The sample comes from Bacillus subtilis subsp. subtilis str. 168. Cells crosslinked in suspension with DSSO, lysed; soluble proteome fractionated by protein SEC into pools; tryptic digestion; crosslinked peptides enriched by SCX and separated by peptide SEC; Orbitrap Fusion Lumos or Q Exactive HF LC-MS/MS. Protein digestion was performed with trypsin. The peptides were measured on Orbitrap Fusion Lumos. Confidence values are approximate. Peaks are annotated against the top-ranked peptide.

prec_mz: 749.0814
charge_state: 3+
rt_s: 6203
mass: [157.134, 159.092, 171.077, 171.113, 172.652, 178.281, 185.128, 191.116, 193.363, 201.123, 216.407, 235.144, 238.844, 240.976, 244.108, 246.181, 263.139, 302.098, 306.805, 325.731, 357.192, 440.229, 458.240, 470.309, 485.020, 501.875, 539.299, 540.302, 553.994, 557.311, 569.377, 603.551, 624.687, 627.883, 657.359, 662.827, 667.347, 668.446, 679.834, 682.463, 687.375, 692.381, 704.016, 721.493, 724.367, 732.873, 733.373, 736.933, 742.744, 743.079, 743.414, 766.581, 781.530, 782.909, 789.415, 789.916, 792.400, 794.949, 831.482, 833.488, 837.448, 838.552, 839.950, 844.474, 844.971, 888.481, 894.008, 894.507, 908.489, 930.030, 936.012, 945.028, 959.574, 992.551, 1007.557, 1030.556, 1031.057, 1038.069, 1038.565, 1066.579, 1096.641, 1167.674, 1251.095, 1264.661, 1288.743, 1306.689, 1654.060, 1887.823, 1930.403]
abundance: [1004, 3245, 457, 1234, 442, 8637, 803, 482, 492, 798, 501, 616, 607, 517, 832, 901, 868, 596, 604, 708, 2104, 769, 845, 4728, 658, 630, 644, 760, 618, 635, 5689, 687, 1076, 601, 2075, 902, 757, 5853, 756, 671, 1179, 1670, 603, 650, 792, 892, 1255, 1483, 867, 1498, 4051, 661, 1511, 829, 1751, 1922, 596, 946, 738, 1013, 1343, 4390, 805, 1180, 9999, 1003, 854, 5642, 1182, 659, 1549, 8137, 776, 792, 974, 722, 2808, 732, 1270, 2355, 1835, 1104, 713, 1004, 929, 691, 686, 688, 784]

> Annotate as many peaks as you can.
246.181  y2 +VK
831.482  y7
959.574  y8 +K
1288.743  y11 +ESI
736.933  y13^2 +AL
844.971  y15^2 +TD
894.507  y16^2 +V
945.028  y17^2 +T
1038.069  y18^2 +W
692.381  y18^3
1066.579  y19^2 +G
171.113  b2 +LG
357.192  b3 +W
458.240  b4 +T
557.311  b5 +V
936.012  b17^2
440.229  b4-H2O
539.299  b5-H2O
743.079  precursor-H2O^3
743.414  precursor-NH3^3
159.092  immonium W
1038.565  y18^2 M+1

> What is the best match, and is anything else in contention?
LGWTVTDALESIKETILEVK, high, 99%